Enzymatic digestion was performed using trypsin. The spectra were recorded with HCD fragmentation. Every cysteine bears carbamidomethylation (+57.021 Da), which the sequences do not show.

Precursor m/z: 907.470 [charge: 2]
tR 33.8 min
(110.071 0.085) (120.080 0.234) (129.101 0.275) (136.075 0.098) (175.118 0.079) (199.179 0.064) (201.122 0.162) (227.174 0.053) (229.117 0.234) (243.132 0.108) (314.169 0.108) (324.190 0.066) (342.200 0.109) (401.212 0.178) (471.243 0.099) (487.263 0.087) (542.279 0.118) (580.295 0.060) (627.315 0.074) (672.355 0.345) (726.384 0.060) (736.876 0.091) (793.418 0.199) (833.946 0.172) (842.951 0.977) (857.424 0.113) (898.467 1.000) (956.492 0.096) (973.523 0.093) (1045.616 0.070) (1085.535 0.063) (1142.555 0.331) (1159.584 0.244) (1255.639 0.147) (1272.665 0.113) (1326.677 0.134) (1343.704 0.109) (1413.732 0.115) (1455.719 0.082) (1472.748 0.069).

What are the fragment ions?
* 401.21 = y3 +PRE
* 973.52 = y8
* 487.26 = y8++
* 1159.58 = y10 +GE
* 580.30 = y10++
* 1272.67 = y11 +L
* 1343.70 = y12 +A
* 672.36 = y12++
* 1472.75 = y13 +E
* 736.88 = y13++
* 793.42 = y14++ +L
* 842.95 = y15++ +V
* 229.12 = b2 +EV
* 342.20 = b3 +L
* 471.24 = b4 +E
* 542.28 = b5 +A
* 1413.73 = b13
* 833.95 = b15++ +PR
* 627.32 = y5-NH3
* 726.38 = y6-NH3
* 857.42 = y7-NH3
* 956.49 = y8-NH3
* 1085.54 = y9-NH3
* 1142.56 = y10-NH3
* 1255.64 = y11-NH3
* 1326.68 = y12-NH3
* 1455.72 = y13-NH3
* 324.19 = b3-H2O
* 201.12 = a2
* 898.47 = precursor-H2O++
* 243.13 = internal LE
* 314.17 = internal LEA

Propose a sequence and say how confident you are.
EVLEALGEVMVSRPRE
Confidence: 99%

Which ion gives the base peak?
The ion precursor-H2O++ gives the peak at m/z 898.467; it corresponds to the whole peptide after loss of water.